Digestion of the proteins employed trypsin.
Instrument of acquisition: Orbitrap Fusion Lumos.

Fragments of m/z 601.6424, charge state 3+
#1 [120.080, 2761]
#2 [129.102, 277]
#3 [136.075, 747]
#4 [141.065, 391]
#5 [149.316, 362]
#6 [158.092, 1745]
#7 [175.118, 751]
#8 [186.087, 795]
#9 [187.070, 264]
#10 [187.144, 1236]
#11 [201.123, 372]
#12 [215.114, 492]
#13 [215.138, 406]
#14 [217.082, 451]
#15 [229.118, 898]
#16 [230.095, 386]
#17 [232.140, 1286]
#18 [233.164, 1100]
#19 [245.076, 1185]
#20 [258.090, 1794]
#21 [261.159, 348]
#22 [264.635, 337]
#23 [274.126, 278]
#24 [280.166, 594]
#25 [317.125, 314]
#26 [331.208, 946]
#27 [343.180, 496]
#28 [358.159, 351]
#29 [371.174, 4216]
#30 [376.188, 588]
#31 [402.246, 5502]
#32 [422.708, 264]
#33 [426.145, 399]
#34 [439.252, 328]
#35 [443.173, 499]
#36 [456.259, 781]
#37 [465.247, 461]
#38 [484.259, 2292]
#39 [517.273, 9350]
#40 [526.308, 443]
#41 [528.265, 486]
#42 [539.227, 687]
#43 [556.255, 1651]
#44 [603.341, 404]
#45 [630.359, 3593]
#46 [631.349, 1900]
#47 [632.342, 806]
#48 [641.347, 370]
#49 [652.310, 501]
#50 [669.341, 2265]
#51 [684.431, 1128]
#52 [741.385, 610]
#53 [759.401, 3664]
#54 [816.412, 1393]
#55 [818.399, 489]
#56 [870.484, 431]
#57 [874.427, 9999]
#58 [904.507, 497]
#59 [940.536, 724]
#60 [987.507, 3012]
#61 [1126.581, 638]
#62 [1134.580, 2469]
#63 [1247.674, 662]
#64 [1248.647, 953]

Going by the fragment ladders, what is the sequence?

Since the precursor at m/z 601.6424 has charge 3+, its neutral mass is 1801.905 Da.

y series from the C-terminal end, starting value H2O + H+ (19.018):
y1 175.118: +156.100 = R
y2 232.140: +57.022 = G
y3 331.208: +99.068 = V
y4 402.246: +71.038 = A
y5 517.273: +115.027 = D
y6 630.359: +113.086 = L/I
y7 759.401: +129.042 = E
y8 874.427: +115.026 = D
y9 987.507: +113.080 = L/I
y10 1134.580: +147.073 = F
y11 1247.674: +113.094 = L/I
Spacing between the final y ion and MH+: 555.24 = unidentified residues

For the b series, read from the N-terminus and start from a proton (1.007):
b2 186.087: +185.080 = perhaps A + N, or G + Q (order unknown)
b4 443.173: +257.086 = perhaps C(+57.02) + P, or E + Q (order unknown)
b5 556.255: +113.082 = L/I
b6 669.341: +113.086 = L/I
b7 816.412: +147.071 = F

These steps get as far as [185.080 Da][257.086 Da]LLFLDELDAVGR, leaving the gaps open. Leu and Ile weigh the same, so both are written L.

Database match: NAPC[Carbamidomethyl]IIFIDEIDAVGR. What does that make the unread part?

The gap of 185.080 is NA, calculated 185.080.
The gap of 257.086 is PC[Carbamidomethyl], calculated 257.083.
Peptide mass: 1801.903 Da (calculated).

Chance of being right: 99%
Marked peaks:
- immonium F, 120.080
- a2, 158.092
- y1, 175.118
- b2, 186.087
- internal DA, 187.070
- internal ID-CO, 201.123
- y2-NH3, 215.114
- internal DE-CO, 217.082
- internal ID, 229.118
- internal PC[Carbamidomethyl]-CO, 230.095
- y2, 232.140
- internal IF-CO, 233.164
- internal DE, 245.076
- internal PC[Carbamidomethyl], 258.090
- internal IF, 261.159
- y3, 331.208
- internal IDE, 358.159
- internal PC[Carbamidomethyl]I, 371.174
- internal FID, 376.188
- y4, 402.246
- b4-NH3, 426.145
- b4, 443.173
- internal PC[Carbamidomethyl]II, 484.259
- y5, 517.273
- b5-NH3, 539.227
- b5, 556.255
- y6, 630.359
- a6, 641.347
- b6-NH3, 652.310
- b6, 669.341
- y7-H2O, 741.385
- y7, 759.401
- b7, 816.412
- y8, 874.427
- y9, 987.507
- y10, 1134.580
- y11, 1247.674